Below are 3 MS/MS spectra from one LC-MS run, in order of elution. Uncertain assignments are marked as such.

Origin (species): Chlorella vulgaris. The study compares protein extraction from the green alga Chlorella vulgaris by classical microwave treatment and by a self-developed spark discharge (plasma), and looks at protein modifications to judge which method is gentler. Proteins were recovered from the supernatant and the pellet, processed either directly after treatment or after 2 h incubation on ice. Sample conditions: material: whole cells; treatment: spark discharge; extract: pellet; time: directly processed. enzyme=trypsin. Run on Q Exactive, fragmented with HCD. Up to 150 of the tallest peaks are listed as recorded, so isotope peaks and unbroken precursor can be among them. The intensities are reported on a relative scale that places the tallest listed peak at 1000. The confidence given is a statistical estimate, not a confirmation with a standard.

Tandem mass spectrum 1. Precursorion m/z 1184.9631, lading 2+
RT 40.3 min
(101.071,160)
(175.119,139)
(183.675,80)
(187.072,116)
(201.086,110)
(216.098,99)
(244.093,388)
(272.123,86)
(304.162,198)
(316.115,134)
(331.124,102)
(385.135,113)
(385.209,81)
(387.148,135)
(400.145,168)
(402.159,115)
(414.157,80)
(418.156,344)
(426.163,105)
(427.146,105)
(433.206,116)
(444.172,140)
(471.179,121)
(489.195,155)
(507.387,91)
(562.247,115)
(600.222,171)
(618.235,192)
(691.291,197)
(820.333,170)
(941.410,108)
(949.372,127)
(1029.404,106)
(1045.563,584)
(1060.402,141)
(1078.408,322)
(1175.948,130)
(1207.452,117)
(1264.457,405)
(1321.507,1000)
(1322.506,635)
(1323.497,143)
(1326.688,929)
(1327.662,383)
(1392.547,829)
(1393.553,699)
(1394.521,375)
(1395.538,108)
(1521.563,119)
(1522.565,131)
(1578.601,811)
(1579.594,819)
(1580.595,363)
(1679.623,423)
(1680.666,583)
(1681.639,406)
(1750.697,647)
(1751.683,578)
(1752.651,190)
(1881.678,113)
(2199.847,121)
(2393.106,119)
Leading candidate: SSQDAEATGEAGGEEEEEEEER via the M+1 peak
ID confidence: 99%
Molecular formula: C90H138N26O49
What each peak is:
ion	m/z
y11	1321.507
y12	1392.547
y14+i	1579.594
y14	1578.601
y12+i	1393.553
y16	1750.697
y11+i	1322.506
y15	1679.623
y10	1264.457
internal QD	244.093
y14+2i	1580.595
b4	418.156
y8	1078.408
y2	304.162
y5	691.291
b6	618.235
b6-18	600.222
y6	820.333
b4-18	400.145
Imm-Q	101.071
b5	489.195
y8-18	1060.402
internal QDAE	444.172
y1	175.119
internal DAEA	387.148
internal DAE	316.115
y13+i	1522.565
parent-17^2	1175.948
y7	949.372
b5-18	471.179
y13	1521.563
y9	1207.452
internal DA	187.072
y3	433.206
internal SQDA	402.159
y4	562.247
internal AE	201.086
b11-18	1029.404
internal SQD	331.124
internal SQ	216.098
internal AEA	272.123

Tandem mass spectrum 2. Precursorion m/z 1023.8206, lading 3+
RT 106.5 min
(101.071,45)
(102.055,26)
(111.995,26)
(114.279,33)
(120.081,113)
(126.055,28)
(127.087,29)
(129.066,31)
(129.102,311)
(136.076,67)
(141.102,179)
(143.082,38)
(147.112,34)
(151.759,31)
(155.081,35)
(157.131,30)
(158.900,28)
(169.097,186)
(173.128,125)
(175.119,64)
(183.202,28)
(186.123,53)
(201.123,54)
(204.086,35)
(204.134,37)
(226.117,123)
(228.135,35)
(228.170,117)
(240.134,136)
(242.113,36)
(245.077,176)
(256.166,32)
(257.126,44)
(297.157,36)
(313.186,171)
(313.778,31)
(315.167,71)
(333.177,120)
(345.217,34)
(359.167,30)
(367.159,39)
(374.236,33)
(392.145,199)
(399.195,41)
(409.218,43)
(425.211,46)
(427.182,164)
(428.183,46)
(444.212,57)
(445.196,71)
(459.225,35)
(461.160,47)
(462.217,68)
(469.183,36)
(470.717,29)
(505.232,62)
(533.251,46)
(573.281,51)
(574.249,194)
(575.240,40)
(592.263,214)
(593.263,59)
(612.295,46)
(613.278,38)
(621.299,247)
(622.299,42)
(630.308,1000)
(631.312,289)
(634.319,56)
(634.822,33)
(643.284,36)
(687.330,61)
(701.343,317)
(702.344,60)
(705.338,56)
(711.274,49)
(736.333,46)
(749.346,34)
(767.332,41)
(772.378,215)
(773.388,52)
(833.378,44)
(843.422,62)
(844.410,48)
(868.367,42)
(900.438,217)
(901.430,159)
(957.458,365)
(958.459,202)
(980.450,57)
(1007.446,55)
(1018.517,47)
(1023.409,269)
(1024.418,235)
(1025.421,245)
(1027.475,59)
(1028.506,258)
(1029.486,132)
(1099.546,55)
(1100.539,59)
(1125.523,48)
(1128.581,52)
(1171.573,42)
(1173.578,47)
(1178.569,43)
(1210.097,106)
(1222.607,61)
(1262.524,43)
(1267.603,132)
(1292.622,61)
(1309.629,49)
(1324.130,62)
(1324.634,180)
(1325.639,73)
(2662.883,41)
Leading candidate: SIDEFIVNVGSGGGGGGGGGAGPAAAGGAAAPAEE[+57.0215]K
ID confidence: 70%
What each peak is:
ion	m/z
y5	630.308
y10	957.458
y6	701.343
y1-18	129.102
y5+i	631.312
y11	1028.506
y9	900.438
y7	772.378
b5	592.263
y10+i	958.459
internal DEF	392.145
b5-18	574.249
internal PA	169.097
y15	1324.634
internal PA-28	141.102
internal DE	245.077
internal VNV	313.186
b4-18	427.182
b8-17	901.430
internal PAA	240.134
y14	1267.603
a2	173.128
internal AGP	226.117
y2	333.177
Imm-F	120.081
y15+i	1325.639
b4	445.196
y2-18	315.167
y3	462.217
y8	843.422
b6-18	687.330
y6+i	702.344
b5+i	593.263
y3-18	444.212
b6	705.338
y14^2	634.319
y12	1099.546
b2	201.123
y7+i	773.388
y4	533.251
b4-18+i	428.183
internal PAAAGG	425.211
y5-18	612.295
internal GA-28	101.071
internal AAGG	257.126
internal AA	143.082
y5-17	613.278
internal AGPA	297.157
internal GP	155.081
y1	147.112
y14^2+i	634.822
internal GA	129.066
y10-17^2	470.717
internal GP-28	127.087
Imm-E	102.055

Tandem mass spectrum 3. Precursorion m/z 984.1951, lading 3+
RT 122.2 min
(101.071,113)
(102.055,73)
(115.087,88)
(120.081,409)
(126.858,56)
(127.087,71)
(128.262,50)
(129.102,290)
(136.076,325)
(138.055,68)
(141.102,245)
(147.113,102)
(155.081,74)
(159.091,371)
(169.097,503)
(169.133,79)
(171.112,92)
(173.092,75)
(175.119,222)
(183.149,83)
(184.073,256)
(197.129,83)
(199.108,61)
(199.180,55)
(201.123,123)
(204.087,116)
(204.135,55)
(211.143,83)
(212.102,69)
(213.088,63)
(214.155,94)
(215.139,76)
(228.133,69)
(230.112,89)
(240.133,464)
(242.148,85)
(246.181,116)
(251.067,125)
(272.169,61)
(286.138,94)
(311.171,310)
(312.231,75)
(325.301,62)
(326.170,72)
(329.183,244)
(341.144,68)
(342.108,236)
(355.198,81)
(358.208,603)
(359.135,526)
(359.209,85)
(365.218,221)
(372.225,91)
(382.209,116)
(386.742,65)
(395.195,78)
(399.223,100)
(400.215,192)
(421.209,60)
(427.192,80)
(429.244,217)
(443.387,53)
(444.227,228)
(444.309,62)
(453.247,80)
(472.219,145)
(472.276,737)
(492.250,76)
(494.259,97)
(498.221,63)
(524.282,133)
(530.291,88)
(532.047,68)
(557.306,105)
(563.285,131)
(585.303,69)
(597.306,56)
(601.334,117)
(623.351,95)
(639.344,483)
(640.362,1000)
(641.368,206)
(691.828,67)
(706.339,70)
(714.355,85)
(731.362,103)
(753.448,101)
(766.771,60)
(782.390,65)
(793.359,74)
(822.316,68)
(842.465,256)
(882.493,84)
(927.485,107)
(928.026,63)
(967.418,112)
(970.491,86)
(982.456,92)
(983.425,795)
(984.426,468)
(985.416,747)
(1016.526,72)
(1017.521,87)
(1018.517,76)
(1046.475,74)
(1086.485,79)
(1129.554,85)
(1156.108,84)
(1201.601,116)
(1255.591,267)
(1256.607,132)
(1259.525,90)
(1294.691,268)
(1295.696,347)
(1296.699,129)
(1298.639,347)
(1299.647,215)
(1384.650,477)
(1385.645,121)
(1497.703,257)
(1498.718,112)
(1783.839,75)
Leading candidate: ASGLAPAAPPPEAAPALTAPAAAAAAVAATAPGGK via the M+2 peak
ID confidence: 90%
Molecular formula: C131H214N36O41
What each peak is:
ion	m/z
y4	358.208
b8	639.344
y16+i	1295.696
b4-18	311.171
y1-18	129.102
y16	1294.691
y10	842.465
b4	329.183
y5	429.244
b5	400.215
y16+2i	1296.699
y7	601.334
b5-18	382.209
b14	1201.601
y1	147.113
a5	372.225
y6	530.291
y4+i	359.209
Imm-E	102.055
y2	204.135